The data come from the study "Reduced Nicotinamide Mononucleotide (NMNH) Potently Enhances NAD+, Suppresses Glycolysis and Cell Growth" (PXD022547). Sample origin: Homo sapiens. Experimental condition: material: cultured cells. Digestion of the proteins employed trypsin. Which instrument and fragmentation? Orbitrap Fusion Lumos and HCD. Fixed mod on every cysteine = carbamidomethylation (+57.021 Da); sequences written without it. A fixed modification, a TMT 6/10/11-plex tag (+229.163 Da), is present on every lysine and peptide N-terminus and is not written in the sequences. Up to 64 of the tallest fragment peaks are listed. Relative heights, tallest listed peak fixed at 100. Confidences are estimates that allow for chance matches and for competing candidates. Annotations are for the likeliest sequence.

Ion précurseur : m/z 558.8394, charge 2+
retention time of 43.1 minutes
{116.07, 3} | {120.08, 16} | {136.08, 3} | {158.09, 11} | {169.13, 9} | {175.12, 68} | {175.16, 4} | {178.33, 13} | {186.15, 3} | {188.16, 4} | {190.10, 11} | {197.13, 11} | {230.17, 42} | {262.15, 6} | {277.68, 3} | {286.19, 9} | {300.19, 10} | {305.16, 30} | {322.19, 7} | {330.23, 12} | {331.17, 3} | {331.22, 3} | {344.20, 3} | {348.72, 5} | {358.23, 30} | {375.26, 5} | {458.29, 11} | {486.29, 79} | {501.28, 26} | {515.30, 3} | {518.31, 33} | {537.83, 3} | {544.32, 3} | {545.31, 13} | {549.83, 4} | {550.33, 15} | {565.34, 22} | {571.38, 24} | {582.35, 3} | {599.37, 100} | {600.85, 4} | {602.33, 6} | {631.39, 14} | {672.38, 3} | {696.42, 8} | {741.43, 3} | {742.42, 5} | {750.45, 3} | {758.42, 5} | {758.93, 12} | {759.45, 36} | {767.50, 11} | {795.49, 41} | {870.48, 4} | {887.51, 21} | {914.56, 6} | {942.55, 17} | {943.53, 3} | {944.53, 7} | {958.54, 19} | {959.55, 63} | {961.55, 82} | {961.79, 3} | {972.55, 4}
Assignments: y1 = 175.12; y2 = 322.19; y4 = 518.31; y5 = 631.39; y6 = 759.45; b1 = 358.23; b2 = 486.29; b3 = 599.37; b4 = 696.42; b5 = 795.49; y1-NH3 = 158.09; y2-NH3 = 305.16; y4-NH3 = 501.28; y6-NH3 = 742.42; b3-NH3 = 582.35; a1 = 330.23; a3 = 571.38; a5 = 767.50; parent-H2O^2+ = 549.83; parent-NH3^2+ = 550.33; PV-CO internal = 169.13; PV internal = 197.13; PVF internal = 344.20; Imm-F = 120.08; intact tag = 230.17
Top candidate: QQIPVFR
Estimated probability: 99%
PTMs: only the fixed ones
Elemental formula: C49[13C]4H86N13[15N]O12
Theoretical neutral mass: 1115.6654 Da
Precursor error: -1.0 ppm
Explained intensity: 61%
Protein match: Omega-amidase NIT2 (NIT2, Q9NQR4)
Stretches of unproven order: none